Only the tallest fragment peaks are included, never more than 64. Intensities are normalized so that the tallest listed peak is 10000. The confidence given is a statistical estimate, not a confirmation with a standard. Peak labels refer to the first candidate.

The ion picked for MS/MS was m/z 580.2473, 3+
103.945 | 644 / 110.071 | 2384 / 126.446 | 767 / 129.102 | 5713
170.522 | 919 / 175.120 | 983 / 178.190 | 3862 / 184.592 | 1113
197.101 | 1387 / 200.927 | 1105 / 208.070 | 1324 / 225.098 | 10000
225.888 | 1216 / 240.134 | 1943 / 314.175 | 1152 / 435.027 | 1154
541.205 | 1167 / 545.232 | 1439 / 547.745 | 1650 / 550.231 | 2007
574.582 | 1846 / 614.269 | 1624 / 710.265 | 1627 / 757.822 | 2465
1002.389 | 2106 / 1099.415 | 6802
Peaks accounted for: 225.098 [b2], 1099.415 [y8], 757.822 [y12²⁺], 110.071 [imm(H)], 1002.389 [y7], 550.231 [y4], 574.582 [p-NH3³⁺], 710.265 [y5], 614.269 [y9²⁺], 197.101 [a2], 541.205 [y8-H2O²⁺], 175.120 [y1]
Peptide call: SHTGEKPYEC(+57.02)NTC(+57.02)R (prob. 99%)
Formula: C69H107N23O26S2; Precursor mass error: +0.1 ppm; Explained intensity: 59%; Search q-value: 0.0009; Measured neutral mass: 1737.720 Da

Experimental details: The proteins underwent trypsin digestion. The data come from Orbitrap Fusion Lumos.